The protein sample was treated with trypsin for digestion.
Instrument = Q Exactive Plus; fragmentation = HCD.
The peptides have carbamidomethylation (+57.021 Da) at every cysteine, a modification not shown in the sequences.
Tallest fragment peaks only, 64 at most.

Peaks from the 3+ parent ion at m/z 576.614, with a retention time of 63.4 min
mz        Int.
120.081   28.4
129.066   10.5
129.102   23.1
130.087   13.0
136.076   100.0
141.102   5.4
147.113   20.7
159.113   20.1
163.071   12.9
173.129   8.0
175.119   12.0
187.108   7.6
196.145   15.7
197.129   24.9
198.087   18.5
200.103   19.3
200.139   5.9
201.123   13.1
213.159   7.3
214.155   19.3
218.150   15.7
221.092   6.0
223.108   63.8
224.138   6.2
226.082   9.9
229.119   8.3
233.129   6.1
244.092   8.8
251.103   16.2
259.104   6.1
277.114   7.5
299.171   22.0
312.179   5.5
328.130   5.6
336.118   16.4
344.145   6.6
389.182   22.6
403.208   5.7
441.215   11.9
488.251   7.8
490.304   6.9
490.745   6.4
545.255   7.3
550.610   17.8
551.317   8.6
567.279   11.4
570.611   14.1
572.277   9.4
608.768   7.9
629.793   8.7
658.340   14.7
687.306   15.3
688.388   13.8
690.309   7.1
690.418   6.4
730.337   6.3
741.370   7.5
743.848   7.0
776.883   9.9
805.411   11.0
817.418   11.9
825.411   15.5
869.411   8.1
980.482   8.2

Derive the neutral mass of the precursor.
That works out to 1726.820 Da: (m/z − 1.00728) × 3.

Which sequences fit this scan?
QILDDYYEHGYIAK, probability 99%

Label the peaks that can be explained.
147.11: y1, 218.15: y2, 551.32: y5, 688.39: y6, 817.42: y7, 980.48: y8, 490.75: y8²⁺, 572.28: y9²⁺, 629.79: y10²⁺, 687.31: y11²⁺, 743.85: y12²⁺, 129.10: y1-H2O, 130.09: y1-NH3, 200.14: y2-H2O, 201.12: y2-NH3, 224.14: b2-H2O, 567.28: b5-H2O, 730.34: b6-H2O, 608.77: b10-H2O²⁺, 690.31: b11-H2O²⁺, 214.16: a2, 570.61: p-H2O³⁺, 344.15: LDD internal, 136.08: imm. Y

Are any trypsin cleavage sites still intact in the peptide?
Zero missed sites.